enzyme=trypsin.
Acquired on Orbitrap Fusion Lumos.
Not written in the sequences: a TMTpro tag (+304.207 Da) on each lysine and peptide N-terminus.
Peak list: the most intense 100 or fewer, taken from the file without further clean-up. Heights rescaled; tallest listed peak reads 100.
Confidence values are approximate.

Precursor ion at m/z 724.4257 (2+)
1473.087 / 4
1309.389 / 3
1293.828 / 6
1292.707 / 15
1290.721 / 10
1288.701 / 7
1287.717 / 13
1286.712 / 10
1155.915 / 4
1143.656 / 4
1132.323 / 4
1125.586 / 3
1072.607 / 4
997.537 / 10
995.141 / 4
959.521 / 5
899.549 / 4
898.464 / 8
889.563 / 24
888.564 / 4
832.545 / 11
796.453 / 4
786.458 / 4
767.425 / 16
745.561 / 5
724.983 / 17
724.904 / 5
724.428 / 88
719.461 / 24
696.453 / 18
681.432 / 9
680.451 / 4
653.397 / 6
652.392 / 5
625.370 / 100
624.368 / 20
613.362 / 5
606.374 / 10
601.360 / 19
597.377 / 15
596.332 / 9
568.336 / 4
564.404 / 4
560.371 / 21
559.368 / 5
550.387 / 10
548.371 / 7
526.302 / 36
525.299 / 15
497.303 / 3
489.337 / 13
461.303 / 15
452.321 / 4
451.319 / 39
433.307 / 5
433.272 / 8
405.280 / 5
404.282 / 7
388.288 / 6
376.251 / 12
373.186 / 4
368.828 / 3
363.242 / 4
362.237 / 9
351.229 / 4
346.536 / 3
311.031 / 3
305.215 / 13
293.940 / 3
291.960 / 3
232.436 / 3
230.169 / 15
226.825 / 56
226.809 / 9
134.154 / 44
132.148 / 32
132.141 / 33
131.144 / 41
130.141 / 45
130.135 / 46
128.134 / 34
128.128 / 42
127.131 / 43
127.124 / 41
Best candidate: AIYDMVK (confidence 99%)
Formula: C54[13C]14H112N10[15N]4O17S
Monoisotopic mass: 1446.8402 Da
Mass error: -2.3 ppm
Intensity explained: 50%
Bond coverage: 6 of 6
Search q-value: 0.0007
Protein match: Regulator protein pilR (pilR, Q6MMW0)
Protein positions: 152-158
Peptide ends: one end was not made by the enzyme
Ion assignments: y1 = 451.319, y2 = 550.387, y3 = 681.432, y4 = 796.453, y5 = 959.521, y6 = 1072.607, b1 = 376.251, b2 = 489.337, b3 = 652.392, b4 = 767.425, b5 = 898.464, b6 = 997.537, y1-H2O = 433.307, parent++ = 724.428, cleaved tag = 305.215, tag reporter = 127.124, tag reporter = 127.131, tag reporter = 128.128, tag reporter = 128.134, tag reporter = 130.135, tag reporter = 130.141, tag reporter = 131.144, tag reporter = 132.141, tag reporter = 132.148, tag reporter = 134.154, y1 M+1 = 452.321